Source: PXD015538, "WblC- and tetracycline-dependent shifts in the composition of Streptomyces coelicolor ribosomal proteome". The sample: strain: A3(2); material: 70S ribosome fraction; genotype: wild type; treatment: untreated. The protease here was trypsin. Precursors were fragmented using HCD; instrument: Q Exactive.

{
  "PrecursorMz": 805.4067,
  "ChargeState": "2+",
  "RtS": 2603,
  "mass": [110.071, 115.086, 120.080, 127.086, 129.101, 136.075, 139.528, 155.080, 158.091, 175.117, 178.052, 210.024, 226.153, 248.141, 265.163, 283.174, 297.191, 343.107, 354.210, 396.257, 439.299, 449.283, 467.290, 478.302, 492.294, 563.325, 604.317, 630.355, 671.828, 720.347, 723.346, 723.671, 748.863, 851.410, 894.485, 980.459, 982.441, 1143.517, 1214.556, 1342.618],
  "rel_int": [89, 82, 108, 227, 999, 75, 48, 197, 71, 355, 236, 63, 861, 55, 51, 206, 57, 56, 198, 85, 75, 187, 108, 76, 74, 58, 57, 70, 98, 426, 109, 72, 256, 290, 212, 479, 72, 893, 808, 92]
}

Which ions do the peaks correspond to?
y9 = 1143.517 | int(PK) = 226.153 | y10 = 1214.556 | y8 = 980.459 | y12(2+) = 720.347 | y1 = 175.117 | y7 = 851.410 | y13(2+) = 748.863 | int(GP-CO) = 127.086 | int(GPK) = 283.174 | int(GPKA) = 354.210 | int(GP) = 155.080 | b5-H2O = 449.283 | y6 = 723.346 | Imm-F = 120.080 | b5 = 467.290 | y11(2+) = 671.828 | b4 = 396.257 | a5 = 439.299 | Imm-Y = 136.075 | y4 = 492.294 | y1-NH3 = 158.091 | b6 = 630.355 | y5 = 563.325 | int(PKA) = 297.191

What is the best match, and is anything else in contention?
LGPKAYEQC(+57.02)AGFLR
Assignment confidence: 0.99
Other possibilities: n/a

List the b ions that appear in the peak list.
b4, b5 and b6.